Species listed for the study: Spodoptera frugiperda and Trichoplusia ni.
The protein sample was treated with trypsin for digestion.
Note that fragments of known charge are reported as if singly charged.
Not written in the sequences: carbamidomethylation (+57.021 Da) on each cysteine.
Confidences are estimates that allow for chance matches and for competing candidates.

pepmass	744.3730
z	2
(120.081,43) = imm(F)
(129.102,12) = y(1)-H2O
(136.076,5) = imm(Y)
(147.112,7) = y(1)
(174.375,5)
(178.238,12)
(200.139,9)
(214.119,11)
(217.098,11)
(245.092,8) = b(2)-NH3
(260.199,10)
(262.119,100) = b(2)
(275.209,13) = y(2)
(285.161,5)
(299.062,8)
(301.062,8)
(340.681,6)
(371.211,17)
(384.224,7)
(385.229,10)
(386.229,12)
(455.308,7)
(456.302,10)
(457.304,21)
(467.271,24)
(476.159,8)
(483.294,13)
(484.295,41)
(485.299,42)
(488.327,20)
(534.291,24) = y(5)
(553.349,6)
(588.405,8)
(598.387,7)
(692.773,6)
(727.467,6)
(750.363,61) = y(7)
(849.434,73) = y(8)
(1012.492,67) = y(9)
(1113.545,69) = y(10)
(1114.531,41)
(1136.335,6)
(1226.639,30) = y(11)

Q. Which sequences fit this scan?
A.
  FNLTYVSESGDKK (very high)